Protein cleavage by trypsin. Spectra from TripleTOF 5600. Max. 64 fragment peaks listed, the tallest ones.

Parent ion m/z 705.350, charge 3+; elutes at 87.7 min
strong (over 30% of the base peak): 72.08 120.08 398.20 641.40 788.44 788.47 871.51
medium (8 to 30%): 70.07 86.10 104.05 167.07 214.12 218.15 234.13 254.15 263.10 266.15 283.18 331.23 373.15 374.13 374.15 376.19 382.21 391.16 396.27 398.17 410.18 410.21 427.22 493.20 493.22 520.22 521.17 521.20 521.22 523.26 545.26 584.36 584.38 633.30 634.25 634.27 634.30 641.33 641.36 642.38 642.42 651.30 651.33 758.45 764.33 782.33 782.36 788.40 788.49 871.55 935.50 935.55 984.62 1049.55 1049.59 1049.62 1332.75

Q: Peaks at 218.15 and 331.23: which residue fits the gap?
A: For a gap of 113.08, the match is leucine or isoleucine (L/I), with residue mass 113.08.

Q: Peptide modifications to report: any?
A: Nope.

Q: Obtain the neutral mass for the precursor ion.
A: Neutral mass = 3 × (m/z − 1.00728) = 2113.028 Da.

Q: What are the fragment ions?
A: 641.40 (y7), 120.08 (immonium F), 788.47 (y8), 398.20 (int. PSVN), 72.08 (immonium V), 584.38 (y6), 331.23 (y3), 70.07 (immonium P), 782.36 (b6), 651.30 (b5), 521.20 (b4-NH3), 935.55 (y9), 1049.59 (y10), 391.16 (b3), 263.10 (int. FD), 410.18 (int. FDF), 764.33 (b6-H2O), 218.15 (y2), 86.10 (immonium L/I), 376.19 (int. DFL), 634.27 (b5-NH3), 254.15 (int. PGV), 523.26 (int. FDFL), 374.13 (b3-NH3), 104.05 (immonium M), 373.15 (b3-H2O), 633.30 (b5-H2O), 1332.75 (y13), 214.12 (int. VN), 520.22 (b4-H2O)

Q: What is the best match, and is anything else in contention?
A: QFDFLMPSVNFFGPGVIAK
Confidence in the match: very strong